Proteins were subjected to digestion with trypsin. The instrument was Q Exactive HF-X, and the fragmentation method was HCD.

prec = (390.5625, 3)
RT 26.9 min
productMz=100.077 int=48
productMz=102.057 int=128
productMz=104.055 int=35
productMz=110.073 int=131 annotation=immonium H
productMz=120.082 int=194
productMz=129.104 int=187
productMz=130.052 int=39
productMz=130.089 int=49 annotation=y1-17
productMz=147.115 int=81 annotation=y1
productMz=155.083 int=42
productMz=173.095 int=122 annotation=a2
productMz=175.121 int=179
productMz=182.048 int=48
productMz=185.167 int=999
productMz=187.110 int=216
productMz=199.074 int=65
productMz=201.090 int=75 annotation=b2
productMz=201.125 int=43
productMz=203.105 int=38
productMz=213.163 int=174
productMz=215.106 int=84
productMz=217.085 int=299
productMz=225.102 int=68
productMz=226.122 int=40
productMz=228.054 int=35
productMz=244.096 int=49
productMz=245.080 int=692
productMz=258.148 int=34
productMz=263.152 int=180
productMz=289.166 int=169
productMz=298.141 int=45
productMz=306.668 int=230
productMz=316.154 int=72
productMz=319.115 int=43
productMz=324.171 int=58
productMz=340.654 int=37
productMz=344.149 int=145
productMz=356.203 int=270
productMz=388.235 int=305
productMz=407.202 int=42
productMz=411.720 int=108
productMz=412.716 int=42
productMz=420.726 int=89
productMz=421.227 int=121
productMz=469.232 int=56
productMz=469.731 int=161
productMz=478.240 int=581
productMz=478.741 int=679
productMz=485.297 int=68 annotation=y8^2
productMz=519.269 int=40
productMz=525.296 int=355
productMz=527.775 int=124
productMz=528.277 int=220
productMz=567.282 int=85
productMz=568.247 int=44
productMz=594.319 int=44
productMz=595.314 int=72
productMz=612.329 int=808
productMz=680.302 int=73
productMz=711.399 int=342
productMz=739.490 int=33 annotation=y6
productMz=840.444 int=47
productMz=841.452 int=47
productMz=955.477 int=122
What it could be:
1. AETEKIHLTK	0.80